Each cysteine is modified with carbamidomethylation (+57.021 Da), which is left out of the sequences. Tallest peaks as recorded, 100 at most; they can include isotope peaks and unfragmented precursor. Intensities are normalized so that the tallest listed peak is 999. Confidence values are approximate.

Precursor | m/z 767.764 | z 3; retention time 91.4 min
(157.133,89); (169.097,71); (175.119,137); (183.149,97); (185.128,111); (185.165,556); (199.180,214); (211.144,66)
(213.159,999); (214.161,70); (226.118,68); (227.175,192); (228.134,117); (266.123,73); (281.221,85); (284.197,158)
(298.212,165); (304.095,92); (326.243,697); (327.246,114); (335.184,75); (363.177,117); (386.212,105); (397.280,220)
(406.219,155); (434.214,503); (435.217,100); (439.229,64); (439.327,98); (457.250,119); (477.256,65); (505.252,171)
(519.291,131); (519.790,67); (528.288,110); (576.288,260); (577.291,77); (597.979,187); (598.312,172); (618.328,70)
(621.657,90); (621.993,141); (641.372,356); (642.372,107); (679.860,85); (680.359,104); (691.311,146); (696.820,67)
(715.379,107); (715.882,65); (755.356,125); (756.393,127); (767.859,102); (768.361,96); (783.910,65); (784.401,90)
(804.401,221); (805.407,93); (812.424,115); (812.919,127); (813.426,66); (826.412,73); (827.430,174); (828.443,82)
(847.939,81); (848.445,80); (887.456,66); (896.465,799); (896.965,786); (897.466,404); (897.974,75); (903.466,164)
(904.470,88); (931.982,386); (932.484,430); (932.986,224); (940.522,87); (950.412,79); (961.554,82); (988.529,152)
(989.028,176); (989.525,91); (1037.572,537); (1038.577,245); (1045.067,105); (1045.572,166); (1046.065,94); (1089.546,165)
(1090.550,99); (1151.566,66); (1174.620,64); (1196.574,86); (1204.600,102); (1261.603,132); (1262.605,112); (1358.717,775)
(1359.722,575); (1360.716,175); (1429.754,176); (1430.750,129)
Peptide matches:
1. LVLIAPAGHAPSHPLADLAAGPGR (0.99)
Mods: none
Share of listed intensity explained: 76%
Protein: Molybdate ABC transporter, periplasmic molybdate-binding protein (modA, Q5LVK2)
Location: 110-133
Measured neutral mass: 2300.270 Da
Stretches of unproven order: L1-V2, P11-H13, G21-G23
Marked peaks: 157.133: internal-IA-CO; 169.097: internal-AP; 175.119: y1; 183.149: internal-PL-CO; 185.128: internal-IA; 185.165: a2; 199.180: internal-LI-CO; 211.144: internal-PL; 213.159: b2; 214.161: b2 isotope; 226.118: internal-PAG; 227.175: internal-LI; 266.123: internal-AGH; 298.212: internal-LIA; 326.243: b3; 327.246: b3 isotope; 363.177: internal-PAGH; 386.212: y4; 397.280: internal-VLIA; 434.214: internal-PAGHA; 435.217: internal-PAGHA isotope; 439.327: b4; 457.250: y5; 519.291: y11^2+; 519.790: y11^2+ isotope; 528.288: y6; 641.372: y7; 642.372: y7 isotope; 679.860: y14^2+; 680.359: y14^2+ isotope; 715.379: y15^2+; 715.882: y15^2+ isotope; 756.393: y8; 783.910: y16^2+; 812.424: y17^2+; 812.919: y17^2+ isotope; 813.426: y17^2+ 2nd isotope; 827.430: y9; 847.939: y18^2+; 848.445: y18^2+ isotope; 887.456: y19-H2O^2+; 896.465: y19^2+; 896.965: y19^2+ isotope; 897.466: y19^2+ 2nd isotope; 897.974: y19^2+ 3rd isotope; 931.982: y20^2+; 932.484: y20^2+ isotope; 932.986: y20^2+ 2nd isotope; 940.522: y10; 988.529: y21^2+; 989.028: y21^2+ isotope; 989.525: y21^2+ 2nd isotope; 1037.572: y11; 1038.577: y11 isotope; 1045.067: y22^2+; 1045.572: y22^2+ isotope; 1046.065: y22^2+ 2nd isotope; 1358.717: y14; 1359.722: y14 isotope; 1360.716: y14 2nd isotope; 1429.754: y15; 1430.750: y15 isotope

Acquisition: Species in the dataset: Alteromonas macleodii and Ruegeria pomeroyi DSS-3. Experimental condition: strain: DSS-3; material: cells; medium: acetate. Proteins were proteolysed with trypsin. MS instrument: Orbitrap Fusion.